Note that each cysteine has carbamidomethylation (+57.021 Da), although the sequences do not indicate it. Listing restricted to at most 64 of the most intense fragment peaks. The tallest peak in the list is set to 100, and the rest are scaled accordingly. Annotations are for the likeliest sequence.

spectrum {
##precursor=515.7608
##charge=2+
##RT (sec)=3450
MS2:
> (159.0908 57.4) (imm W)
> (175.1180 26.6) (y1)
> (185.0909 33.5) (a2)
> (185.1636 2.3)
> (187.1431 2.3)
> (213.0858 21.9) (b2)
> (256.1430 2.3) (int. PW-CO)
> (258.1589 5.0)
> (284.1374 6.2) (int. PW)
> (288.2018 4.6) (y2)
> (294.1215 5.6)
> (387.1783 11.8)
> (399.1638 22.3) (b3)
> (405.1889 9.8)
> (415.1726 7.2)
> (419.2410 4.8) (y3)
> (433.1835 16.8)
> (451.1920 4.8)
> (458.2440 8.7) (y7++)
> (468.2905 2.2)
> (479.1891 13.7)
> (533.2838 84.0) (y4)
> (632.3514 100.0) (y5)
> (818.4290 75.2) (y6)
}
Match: DPWVNMLR
Posterior probability: 99%
Other possibilities: -
Modified residues: none
Molecular formula: C46H71N13O12S
Explained intensity: 85%
Bond coverage: 7 of 7
Observed mass: 1029.507 Da
Stretches of unproven order: none

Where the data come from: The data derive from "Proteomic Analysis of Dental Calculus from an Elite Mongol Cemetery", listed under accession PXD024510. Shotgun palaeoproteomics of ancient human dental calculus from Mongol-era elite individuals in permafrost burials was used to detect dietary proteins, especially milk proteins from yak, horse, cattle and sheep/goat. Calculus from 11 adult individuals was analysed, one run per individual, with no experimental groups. Sample conditions: organism: Homo sapiens; material: dental calculus (archaeological); extract: SP3 protein extraction, trypsin digest. Protease used: trypsin.